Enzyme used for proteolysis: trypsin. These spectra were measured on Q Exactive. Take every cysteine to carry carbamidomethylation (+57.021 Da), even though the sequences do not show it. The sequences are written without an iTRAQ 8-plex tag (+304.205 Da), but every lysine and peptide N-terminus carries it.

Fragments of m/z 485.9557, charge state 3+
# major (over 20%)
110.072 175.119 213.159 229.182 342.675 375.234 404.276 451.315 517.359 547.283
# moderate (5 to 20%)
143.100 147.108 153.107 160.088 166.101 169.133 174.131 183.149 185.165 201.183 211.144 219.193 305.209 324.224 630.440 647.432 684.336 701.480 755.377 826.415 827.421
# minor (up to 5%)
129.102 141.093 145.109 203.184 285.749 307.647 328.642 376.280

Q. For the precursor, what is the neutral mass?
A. 1454.845 Da, which is the difference m/z − 1.00728 multiplied by 3.

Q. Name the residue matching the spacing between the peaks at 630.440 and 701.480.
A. The spacing comes out at 71.040. That corresponds to alanine (A), residue mass 71.037.

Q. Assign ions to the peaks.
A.
m/z 175.119: y1
m/z 375.234: y3
m/z 547.283: y5
m/z 684.336: y6
m/z 342.675: y6 2+
m/z 755.377: y7
m/z 826.415: y8
m/z 404.276: b1
m/z 517.359: b2
m/z 630.440: b3
m/z 701.480: b4
m/z 376.280: a1
m/z 110.072: Imm-H

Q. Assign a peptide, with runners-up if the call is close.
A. VLIAAHGN[Deamidated]SLR, confident

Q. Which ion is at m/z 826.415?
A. That's y8 at m/z 826.415, in other words the last 8 residues (AAHGNSLR), charge 1+.

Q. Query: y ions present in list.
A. y1, y3, y5, y6, y7 and y8.

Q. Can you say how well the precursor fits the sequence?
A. Calc. m/z 485.9577, error -4.1 ppm.